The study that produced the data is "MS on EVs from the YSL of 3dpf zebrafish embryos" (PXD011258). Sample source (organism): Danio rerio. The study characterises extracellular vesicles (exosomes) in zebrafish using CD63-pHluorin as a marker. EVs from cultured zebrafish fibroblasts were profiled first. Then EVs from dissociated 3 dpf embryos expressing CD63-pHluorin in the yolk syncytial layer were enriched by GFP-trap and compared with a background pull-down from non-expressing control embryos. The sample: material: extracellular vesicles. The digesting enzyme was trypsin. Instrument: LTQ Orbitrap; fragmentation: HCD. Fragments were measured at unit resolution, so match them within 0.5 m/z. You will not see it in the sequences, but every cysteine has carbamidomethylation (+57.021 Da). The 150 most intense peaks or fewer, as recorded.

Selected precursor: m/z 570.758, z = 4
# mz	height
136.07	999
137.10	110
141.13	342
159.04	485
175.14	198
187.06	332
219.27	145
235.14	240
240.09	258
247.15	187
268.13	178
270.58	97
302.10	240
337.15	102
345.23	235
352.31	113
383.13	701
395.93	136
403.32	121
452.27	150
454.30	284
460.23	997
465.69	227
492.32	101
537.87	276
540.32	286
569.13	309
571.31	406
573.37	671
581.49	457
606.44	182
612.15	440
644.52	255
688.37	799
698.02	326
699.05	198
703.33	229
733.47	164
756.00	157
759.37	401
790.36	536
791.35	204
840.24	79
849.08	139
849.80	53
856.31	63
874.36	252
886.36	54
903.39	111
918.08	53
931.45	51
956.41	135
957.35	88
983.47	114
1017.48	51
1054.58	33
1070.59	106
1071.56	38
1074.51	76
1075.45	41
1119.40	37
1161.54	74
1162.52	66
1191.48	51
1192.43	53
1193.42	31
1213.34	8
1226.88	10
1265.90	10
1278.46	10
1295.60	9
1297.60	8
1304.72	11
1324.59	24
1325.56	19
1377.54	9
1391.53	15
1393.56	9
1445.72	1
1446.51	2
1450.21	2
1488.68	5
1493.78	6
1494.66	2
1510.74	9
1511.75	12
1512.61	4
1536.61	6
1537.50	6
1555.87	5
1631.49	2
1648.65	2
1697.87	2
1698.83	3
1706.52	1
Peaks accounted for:
175.14: y(1)
403.32: y(3)
540.32: y(4)
270.58: y(4)++
703.33: y(5)
352.31: y(5)++
790.36: y(6)
395.93: y(6)++
903.39: y(7)
452.27: y(7)++
1017.48: y(8)
1074.51: y(9)
537.87: y(9)++
1161.54: y(10)
581.49: y(10)++
1324.59: y(11)
698.02: y(12)++
1510.74: y(13)
756.00: y(13)++
849.08: y(14)++
612.15: y(15)+++
644.52: y(16)+++
187.06: b(2)
956.41: b(8)
1119.40: b(9)
886.36: y(7)-NH3
136.07: immonium Y
159.04: immonium W
791.35: y(6) iso1
957.35: b(8) iso1
1075.45: y(9) iso1
1162.52: y(10) iso1
1325.56: y(11) iso1
Proposed peptide: GEYPHWDAYSGNLSYHVER - 99%
Mods: none | Molecular formula: C103H138N28O32 | Explained intensity: 44% | Protein: Crystallin, beta A1, like 1 (cryba1l1, A0A8M1N5I8) | Position in protein: 84-102 | Organism: Danio rerio | Measured neutral mass: 2279.003 Da